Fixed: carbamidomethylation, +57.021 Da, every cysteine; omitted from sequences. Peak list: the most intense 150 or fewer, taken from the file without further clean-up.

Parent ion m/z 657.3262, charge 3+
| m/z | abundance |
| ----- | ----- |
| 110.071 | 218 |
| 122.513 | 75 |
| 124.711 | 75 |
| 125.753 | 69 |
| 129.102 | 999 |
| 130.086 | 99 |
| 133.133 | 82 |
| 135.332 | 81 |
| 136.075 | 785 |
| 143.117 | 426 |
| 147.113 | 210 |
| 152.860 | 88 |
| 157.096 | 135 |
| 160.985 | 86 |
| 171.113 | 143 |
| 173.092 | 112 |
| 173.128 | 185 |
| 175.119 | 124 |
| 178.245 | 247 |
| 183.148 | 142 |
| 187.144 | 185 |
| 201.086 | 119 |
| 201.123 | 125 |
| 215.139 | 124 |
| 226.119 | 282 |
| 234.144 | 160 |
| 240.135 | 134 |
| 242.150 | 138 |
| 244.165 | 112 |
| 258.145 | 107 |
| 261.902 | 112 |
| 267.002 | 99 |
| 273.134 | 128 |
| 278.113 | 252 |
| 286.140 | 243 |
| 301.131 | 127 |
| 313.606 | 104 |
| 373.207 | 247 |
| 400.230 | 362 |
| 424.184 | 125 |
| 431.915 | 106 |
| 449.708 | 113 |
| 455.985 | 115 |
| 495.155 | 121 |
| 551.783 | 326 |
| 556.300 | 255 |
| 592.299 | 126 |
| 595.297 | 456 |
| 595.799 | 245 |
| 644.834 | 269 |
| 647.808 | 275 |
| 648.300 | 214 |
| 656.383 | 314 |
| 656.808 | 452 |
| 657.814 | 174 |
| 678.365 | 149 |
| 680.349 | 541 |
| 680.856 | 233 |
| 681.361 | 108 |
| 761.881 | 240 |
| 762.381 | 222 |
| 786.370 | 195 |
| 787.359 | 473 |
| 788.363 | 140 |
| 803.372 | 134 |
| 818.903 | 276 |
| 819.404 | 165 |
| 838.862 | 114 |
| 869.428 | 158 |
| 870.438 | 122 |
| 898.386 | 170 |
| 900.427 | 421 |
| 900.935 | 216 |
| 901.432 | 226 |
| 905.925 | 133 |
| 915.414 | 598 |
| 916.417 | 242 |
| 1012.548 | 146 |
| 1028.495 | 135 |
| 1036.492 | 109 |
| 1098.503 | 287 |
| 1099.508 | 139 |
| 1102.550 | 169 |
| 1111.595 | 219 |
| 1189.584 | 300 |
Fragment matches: y1-18 at 129.102; immonium Y at 136.075; y13^2+ at 680.349; y11^2+ at 595.297; a2 at 143.117; y16^2+ at 900.427; y10^2+ at 551.783; y11 at 1189.584; y15^2+ at 818.903; y12^2+ at 644.834; y3 at 373.207; y11^2+ isotope at 595.799; y14^2+ at 761.881; y13^2+ isotope at 680.856; y16^2+ 2nd isotope at 901.432; y14^2+ isotope at 762.381; y16^2+ isotope at 900.935; y1 at 147.113; y10 at 1102.550; y15^2+ isotope at 819.404; b2 at 171.113; y4-18^2+ at 242.150; y13^2+ 2nd isotope at 681.361; y2-18 at 258.145; y1-17 at 130.086
Hits:
* GLYNYAVSPDGKGM[+15.9949]KPEK, high
Chemical formula: C87H136N22O28S
Calculated mass: 1968.9615 Da
Mass error: -2.4 ppm
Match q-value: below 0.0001
Precursor neutral mass: 1968.957 Da
Order not shown by the fragments: G1-L2, P9-K15, P16-E17

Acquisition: Sample organism: Prevotella intermedia ATCC 25611 = DSM 20706. Digestion: trypsin. The spectra were recorded on Orbitrap Fusion Lumos.